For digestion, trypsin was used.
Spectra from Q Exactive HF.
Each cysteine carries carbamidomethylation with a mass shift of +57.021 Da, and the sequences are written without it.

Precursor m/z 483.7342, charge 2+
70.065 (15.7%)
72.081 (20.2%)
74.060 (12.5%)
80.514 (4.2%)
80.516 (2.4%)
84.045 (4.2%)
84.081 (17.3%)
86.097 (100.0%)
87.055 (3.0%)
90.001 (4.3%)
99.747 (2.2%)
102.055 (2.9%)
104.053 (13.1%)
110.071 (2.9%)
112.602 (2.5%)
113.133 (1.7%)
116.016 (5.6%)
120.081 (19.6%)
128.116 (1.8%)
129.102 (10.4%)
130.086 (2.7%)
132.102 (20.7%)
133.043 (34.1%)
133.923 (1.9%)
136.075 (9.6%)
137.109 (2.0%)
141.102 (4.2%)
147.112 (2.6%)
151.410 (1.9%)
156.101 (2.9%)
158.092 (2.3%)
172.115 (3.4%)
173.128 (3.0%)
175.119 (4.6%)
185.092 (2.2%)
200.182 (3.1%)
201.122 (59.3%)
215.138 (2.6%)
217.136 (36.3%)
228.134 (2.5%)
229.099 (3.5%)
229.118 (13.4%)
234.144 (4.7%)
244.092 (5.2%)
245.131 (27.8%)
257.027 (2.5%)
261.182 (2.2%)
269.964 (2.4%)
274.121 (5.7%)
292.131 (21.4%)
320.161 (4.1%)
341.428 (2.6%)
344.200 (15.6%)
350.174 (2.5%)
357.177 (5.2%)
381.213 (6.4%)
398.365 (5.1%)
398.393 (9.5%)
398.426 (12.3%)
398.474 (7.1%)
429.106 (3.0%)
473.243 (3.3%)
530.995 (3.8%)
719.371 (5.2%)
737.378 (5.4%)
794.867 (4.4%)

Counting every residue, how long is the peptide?
A total of 8 residues.

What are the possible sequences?
1. MLVETTCL [0.95]

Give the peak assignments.
72.08	immonium V
74.06	immonium T
84.05	immonium E-H2O
86.10	immonium L/I
102.06	immonium E
104.05	immonium M
132.10	y1
133.04	immonium C(cam)
201.12	VE-CO internal
217.14	a2
229.12	VE internal
245.13	b2
274.12	y2-H2O
292.13	y2
344.20	b3
473.24	b4

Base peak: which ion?
The ion at m/z 86.097 is immonium L/I, corresponding to the immonium ion of leucine or isoleucine.

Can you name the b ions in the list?
b2, b3 and b4.

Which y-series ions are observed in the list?
y1 and y2.